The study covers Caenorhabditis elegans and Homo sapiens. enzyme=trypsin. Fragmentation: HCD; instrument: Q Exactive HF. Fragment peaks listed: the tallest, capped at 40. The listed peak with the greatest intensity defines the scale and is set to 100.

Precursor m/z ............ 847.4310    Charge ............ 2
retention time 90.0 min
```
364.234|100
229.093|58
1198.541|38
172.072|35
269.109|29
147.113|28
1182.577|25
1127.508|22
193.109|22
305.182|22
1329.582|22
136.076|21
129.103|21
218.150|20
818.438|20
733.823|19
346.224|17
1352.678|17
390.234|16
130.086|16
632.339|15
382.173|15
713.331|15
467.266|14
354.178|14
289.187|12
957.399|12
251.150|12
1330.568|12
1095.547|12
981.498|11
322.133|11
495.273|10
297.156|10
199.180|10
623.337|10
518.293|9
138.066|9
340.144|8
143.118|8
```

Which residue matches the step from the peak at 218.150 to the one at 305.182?
Observed 87.032, residue mass 87.032, matched to serine (S).

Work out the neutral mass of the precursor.
1692.847 Da = 2 × (m/z − 1.00728).

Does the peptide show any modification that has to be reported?
No reportable modification.

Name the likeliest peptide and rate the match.
  NGGLGLSNYSVNNVSAK: 99%

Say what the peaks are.
129.103 [y1-18], 130.086 [y1-17], 136.076 [immonium Y], 147.113 [y1], 172.072 [b2], 218.150 [y2], 229.093 [b3], 305.182 [y3], 382.173 [b5-17], 518.293 [y5], 632.339 [y6], 818.438 [y8], 981.498 [y9], 1095.547 [y10], 1182.577 [y11], 1352.678 [y13]
Further peaks fit a co-eluting peptide: LLHMAGIEDC[+57.0215]YTAAK, 2+, precursor 846.91. Ions: 289.187 [y3], 364.234 [b3], 390.234 [y4], 495.273 [b4], 623.337 [b6], 713.331 [y6], 957.399 [y8], 1127.508 [y10], 1198.541 [y11], 1329.582 [y12]